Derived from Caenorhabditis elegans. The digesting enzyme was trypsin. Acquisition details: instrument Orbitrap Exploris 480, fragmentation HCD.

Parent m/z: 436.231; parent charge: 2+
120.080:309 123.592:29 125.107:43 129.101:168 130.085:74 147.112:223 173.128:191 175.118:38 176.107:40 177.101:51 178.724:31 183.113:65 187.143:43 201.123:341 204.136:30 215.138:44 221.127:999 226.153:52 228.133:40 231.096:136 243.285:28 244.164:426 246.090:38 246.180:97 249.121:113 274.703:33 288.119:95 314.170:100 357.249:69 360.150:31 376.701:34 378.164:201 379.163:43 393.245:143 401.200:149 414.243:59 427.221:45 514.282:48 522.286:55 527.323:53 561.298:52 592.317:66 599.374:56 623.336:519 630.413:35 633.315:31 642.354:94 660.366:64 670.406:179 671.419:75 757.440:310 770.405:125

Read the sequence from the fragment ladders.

At charge 2+, a precursor m/z of 436.231 gives a neutral mass of 870.447 Da.

y ladder, read from the C-terminal end, beginning with water plus a proton (19.018):
y1 147.112: +128.094 = K
y2 246.180: +99.068 = V
y3 393.245: +147.065 = F
y4 522.286: +129.041 = E
y5 623.336: +101.050 = T
y6 770.405: +147.069 = F
Subtract the last y ion from the whole peptide (MH+): 101.05 = T

Spectrum assigned to TFTEFVK (calc. 870.449 Da).

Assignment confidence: very strong
Fragment assignments: 147.11 is y1, 246.18 is y2, 393.25 is y3, 522.29 is y4, 623.34 is y5, 770.41 is y6, 249.12 is b2, 129.10 is y1-H2O, 130.09 is y1-NH3, 376.70 is y6-H2O++, 221.13 is a2, 427.22 is p-H2O++, 231.10 is internal TE, 360.15 is internal FTE-H2O, 378.16 is internal FTE, 120.08 is Imm-F